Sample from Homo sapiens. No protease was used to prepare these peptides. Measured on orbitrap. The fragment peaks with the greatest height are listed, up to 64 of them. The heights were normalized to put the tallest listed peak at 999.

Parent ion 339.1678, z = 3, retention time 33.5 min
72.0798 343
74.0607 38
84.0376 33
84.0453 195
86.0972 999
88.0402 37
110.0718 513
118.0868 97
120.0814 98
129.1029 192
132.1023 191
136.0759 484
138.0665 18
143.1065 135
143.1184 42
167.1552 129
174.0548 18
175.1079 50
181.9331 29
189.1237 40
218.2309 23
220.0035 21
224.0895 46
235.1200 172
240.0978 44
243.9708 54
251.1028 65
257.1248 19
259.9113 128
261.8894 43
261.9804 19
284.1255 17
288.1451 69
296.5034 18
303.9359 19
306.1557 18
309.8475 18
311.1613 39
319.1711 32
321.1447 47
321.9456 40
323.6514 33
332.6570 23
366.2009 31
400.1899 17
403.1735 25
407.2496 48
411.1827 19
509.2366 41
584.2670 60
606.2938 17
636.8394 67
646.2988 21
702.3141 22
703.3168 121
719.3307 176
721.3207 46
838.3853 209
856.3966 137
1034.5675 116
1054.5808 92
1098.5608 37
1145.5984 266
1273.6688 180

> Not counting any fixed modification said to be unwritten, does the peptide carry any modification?
No reportable modification.

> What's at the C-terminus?
L/I (leucine or isoleucine).

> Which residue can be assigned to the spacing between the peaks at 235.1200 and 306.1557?
Peak-to-peak difference 71.0357; matches alanine (A), residue mass 71.0371.

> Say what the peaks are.
132.1023 y1 +L, 189.1237 y2 +G, 235.1200 b2 +HP, 306.1557 b3 +A, 332.6570 b6++ +DKD, 288.1451 b3-H2O, 403.1735 b4-H2O, 646.2988 b6-H2O, 323.6514 b6-H2O++, 284.1255 internal PAD, 86.0972 imm. L/I, 88.0402 imm. D, 110.0718 imm. H, 136.0759 imm. Y

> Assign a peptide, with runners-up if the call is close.
HPADKDYGL
Confidence in the match: 98%

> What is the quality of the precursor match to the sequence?
m/z calculated: 339.1663. Resulting error: +4.4 ppm.

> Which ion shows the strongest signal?
It is imm. L/I at m/z 86.0972: the immonium ion of leucine or isoleucine.